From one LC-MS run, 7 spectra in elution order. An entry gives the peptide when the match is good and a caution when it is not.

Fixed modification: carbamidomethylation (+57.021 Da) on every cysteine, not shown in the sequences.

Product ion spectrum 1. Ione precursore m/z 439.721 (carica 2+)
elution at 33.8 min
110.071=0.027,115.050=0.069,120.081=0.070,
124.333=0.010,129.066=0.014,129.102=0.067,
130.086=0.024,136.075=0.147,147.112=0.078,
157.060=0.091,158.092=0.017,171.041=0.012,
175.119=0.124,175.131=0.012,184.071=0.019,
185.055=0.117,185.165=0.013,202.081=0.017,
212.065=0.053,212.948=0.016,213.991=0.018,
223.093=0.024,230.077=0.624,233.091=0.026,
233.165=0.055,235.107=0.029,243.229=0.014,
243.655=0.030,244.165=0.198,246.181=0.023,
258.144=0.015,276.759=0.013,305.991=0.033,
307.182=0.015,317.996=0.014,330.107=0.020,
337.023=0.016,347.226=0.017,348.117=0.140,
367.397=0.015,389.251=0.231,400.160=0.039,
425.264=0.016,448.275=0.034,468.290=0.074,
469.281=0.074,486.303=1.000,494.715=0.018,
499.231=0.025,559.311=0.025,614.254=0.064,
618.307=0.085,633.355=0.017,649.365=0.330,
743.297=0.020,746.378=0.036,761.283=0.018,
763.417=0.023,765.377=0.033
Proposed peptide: N[+0.9840]NYPTIR (confidence 75%) / NN[+0.9840]YPTIR (confidence 20%)
The fragments leave the site open.
Protein: Vacuolar protein sorting-associated protein 33A (VPS33A, Q96AX1) | Species: Homo sapiens
What each peak is, taking the likeliest candidate:
136.08 → immonium Y
158.09 → y1-NH3
175.12 → y1
202.08 → a2
212.07 → b2-H2O
230.08 → b2
243.66 → y4^2+
389.25 → y3
468.29 → y4-H2O
469.28 → y4-NH3
486.30 → y4
649.37 → y5
746.38 → y6-NH3

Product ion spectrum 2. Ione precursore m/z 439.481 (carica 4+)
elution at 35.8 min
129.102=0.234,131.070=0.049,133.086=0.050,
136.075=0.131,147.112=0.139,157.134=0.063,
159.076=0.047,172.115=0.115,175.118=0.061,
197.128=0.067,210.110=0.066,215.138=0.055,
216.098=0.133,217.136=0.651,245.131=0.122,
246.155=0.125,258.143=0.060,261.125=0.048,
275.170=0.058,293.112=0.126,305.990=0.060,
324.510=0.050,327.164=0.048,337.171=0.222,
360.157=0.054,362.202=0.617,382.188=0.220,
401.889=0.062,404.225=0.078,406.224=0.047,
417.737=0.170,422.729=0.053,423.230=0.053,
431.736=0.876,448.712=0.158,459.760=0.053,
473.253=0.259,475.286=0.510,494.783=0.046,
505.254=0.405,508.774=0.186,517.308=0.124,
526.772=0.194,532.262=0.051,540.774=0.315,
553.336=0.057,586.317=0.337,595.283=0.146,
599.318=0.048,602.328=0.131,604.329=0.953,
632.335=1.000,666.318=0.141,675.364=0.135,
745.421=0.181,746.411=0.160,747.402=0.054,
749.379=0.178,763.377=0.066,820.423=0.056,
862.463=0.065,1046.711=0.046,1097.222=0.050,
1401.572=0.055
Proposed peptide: KKYEEALM[+15.9949]AAEISQK (confidence 99%)
Mods: oxidation on M8 | Theoretical neutral mass: 1753.8920 Da | Protein: Vacuolar protein sorting-associated protein 41 homolog (VPS41, P49754) | Species: Homo sapiens
What each peak is:
129.10 → b2^2+
136.08 → immonium Y
147.11 → y1
216.10 → internal SQ
258.14 → y2-NH3
261.13 → internal LM[+15.9949]
275.17 → y2
293.11 → internal YE
337.17 → b8^3+
362.20 → y3
422.73 → b7-H2O^2+
423.23 → b7-H2O^2+ 13C
431.74 → b7^2+
475.29 → y4
505.25 → b8^2+
532.26 → b9-NH3^2+
540.77 → b9^2+
586.32 → y5-H2O
604.33 → y5
675.36 → y6
749.38 → b6
862.46 → b7

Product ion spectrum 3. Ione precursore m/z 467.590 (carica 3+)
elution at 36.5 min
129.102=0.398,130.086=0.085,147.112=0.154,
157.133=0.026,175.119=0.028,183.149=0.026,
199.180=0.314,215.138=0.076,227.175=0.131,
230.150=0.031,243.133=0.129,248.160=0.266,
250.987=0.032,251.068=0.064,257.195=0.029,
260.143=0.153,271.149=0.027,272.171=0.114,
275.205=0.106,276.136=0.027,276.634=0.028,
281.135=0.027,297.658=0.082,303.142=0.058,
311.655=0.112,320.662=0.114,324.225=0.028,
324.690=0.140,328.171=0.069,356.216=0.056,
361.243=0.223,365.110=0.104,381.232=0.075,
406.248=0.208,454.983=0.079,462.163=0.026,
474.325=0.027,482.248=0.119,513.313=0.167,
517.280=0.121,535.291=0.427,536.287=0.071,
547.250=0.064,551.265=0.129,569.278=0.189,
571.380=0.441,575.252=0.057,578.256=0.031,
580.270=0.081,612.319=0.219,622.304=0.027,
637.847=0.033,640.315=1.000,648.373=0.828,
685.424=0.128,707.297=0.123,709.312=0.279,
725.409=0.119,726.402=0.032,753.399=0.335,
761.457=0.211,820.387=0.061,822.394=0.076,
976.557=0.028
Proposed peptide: NRGPGSAILEMKK (confidence 90%)
Mods: none | Theoretical neutral mass: 1399.7606 Da | Protein: Vacuolar protein sorting-associated protein 41 homolog (VPS41, P49754) | Species: Homo sapiens
What each peak is:
129.10 → y1-H2O
130.09 → y1-NH3
147.11 → y1
199.18 → internal IL-CO
215.14 → internal LE-CO
227.18 → internal IL
243.13 → internal LE
257.20 → y2-H2O
260.14 → internal MK
271.15 → b2
275.21 → y2
276.14 → b6-H2O^2+
311.66 → b7-H2O^2+
320.66 → b7^2+
324.69 → y5^2+
328.17 → b3
356.22 → internal ILE
381.23 → y6^2+
406.25 → y3
482.25 → b5
517.28 → y4-H2O
535.29 → y4
551.27 → b6-H2O
569.28 → b6
612.32 → a7
622.30 → b7-H2O
640.32 → b7
648.37 → y5
725.41 → a8
753.40 → b8
761.46 → y6
976.56 → y9

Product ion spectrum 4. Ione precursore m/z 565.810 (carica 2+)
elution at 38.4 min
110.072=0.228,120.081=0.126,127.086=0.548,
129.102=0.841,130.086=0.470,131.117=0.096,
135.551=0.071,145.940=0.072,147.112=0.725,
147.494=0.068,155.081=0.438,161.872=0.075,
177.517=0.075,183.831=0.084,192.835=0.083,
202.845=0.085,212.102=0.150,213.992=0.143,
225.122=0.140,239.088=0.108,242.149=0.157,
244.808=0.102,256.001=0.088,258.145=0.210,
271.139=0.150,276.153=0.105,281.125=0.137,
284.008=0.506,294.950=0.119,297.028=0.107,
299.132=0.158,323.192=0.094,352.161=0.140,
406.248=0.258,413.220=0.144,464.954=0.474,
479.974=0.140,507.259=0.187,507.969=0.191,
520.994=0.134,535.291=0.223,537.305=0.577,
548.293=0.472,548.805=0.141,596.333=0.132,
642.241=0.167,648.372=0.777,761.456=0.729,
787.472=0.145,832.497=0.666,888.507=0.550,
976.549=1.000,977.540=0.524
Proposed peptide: GPGSAILEMKK (confidence 90%)
Mods: none | Theoretical neutral mass: 1129.6165 Da | Protein: Vacuolar protein sorting-associated protein 41 homolog (VPS41, P49754) | Species: Homo sapiens
What each peak is:
127.09 → a2
129.10 → y1-H2O
130.09 → y1-NH3
147.11 → y1
155.08 → b2
212.10 → b3
271.14 → a4
281.13 → b4-H2O
299.13 → b4
352.16 → b5-H2O
406.25 → y3
535.29 → y4
537.31 → y10^2+
596.33 → b7
648.37 → y5
761.46 → y6
832.50 → y7
976.55 → y9

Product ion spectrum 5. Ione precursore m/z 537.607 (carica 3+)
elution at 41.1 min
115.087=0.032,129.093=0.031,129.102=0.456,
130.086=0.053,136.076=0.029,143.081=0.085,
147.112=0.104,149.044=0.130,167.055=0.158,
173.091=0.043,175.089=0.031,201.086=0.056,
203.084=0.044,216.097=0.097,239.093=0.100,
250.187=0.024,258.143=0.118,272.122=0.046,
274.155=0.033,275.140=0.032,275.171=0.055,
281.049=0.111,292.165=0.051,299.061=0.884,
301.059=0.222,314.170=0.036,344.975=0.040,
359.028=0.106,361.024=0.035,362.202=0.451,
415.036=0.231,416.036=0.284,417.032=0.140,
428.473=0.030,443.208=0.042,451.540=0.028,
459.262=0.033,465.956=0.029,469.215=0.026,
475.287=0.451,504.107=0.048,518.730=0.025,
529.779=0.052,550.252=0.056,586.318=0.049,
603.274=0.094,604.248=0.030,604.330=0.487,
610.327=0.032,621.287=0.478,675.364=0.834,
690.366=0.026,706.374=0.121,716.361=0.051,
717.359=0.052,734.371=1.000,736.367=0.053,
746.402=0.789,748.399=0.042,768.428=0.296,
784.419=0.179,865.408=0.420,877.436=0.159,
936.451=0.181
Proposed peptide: KYEEALMAAEISQK (confidence 99%)
Mods: none | Theoretical neutral mass: 1609.8022 Da | Protein: Vacuolar protein sorting-associated protein 41 homolog (VPS41, P49754) | Species: Homo sapiens
What each peak is:
115.09 → internal AA-CO
129.10 → y1-H2O
130.09 → y1-NH3
136.08 → immonium Y
143.08 → internal AA
147.11 → y1
173.09 → y3-NH3^2+
175.09 → internal MA-CO
201.09 → internal EA
203.08 → internal MA
216.10 → internal SQ
258.14 → y2-NH3
272.12 → internal AAE
274.16 → b2-H2O
275.14 → b2-NH3
275.17 → y2
292.17 → b2
314.17 → internal EAL
362.20 → y3
475.29 → y4
550.25 → b4
586.32 → y5-H2O
603.27 → b5-H2O
604.33 → y5
621.29 → b5
675.36 → y6
706.37 → a6
716.36 → b6-H2O
734.37 → b6
746.40 → y7
865.41 → b7
877.44 → y8
936.45 → b8

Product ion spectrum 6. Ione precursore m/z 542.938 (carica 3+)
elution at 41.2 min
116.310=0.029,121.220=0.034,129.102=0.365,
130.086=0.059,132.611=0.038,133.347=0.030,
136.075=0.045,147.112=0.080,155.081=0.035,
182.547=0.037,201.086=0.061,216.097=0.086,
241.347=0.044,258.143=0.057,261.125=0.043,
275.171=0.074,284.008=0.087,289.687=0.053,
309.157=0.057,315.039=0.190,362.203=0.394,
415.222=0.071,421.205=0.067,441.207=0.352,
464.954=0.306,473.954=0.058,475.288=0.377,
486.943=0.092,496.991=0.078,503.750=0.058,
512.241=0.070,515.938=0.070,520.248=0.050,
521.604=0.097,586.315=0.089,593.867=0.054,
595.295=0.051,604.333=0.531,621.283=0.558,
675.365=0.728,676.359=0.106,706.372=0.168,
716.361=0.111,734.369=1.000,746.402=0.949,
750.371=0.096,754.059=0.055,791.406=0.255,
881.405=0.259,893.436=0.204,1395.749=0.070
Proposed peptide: KYEEALM[+15.9949]AAEISQK (confidence 99%)
Mods: oxidation on M7 | Theoretical neutral mass: 1625.7971 Da | Protein: Vacuolar protein sorting-associated protein 41 homolog (VPS41, P49754) | Species: Homo sapiens
What each peak is:
129.10 → y1-H2O
130.09 → y1-NH3
136.08 → immonium Y
147.11 → y1
201.09 → internal EA
216.10 → internal SQ
258.14 → y2-NH3
261.13 → internal LM[+15.9949]
275.17 → y2
362.20 → y3
421.21 → b3
441.21 → b7^2+
475.29 → y4
512.24 → b9^2+
521.60 → p-CH4SO^3+
586.32 → y5-H2O
595.30 → y11-NH3^2+
604.33 → y5
621.28 → b5
675.37 → y6
706.37 → a6
716.36 → b6-H2O
734.37 → b6
746.40 → y7
881.41 → b7
893.44 → y8

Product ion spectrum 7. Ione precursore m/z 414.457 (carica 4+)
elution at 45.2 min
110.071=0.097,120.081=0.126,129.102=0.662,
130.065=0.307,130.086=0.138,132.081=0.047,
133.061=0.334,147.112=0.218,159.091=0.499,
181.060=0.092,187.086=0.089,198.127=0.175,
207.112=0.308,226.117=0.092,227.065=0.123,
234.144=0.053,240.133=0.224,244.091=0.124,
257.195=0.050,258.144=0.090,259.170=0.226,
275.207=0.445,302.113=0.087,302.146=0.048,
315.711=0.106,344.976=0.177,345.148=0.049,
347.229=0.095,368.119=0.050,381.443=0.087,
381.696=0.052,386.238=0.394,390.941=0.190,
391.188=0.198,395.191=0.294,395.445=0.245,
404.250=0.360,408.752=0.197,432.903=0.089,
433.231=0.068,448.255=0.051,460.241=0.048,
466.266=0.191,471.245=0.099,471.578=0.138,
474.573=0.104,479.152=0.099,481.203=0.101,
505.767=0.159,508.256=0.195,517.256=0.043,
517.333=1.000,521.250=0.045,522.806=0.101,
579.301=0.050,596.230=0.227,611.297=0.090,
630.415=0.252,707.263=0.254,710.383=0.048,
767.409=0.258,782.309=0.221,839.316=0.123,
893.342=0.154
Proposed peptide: DQDDHIDWLLEKK (confidence 99%)
Mods: none | Theoretical neutral mass: 1653.7999 Da | Protein: Vacuolar protein sorting-associated protein 41 homolog (VPS41, P49754) | Species: Homo sapiens
What each peak is:
110.07 → immonium H
129.10 → y1-H2O
130.09 → y1-NH3
147.11 → y1
159.09 → immonium W
227.07 → b2-NH3
240.13 → internal EK-H2O
244.09 → b2
257.20 → y2-H2O
258.14 → internal EK
259.17 → y4^2+
275.21 → y2
302.11 → internal DW
315.71 → y5^2+
368.12 → internal DDH
386.24 → y3-H2O
404.25 → y3
408.75 → y6^2+
432.90 → y10^3+
466.27 → y7^2+
471.25 → y11^3+
471.58 → y11^3+ 13C
481.20 → internal DDHI
517.33 → y4
522.81 → y8^2+
630.42 → y5
707.26 → b6-NH3
839.32 → b7

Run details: organism=Homo sapiens. The proteins underwent trypsin digestion. Which fragmentation method? HCD.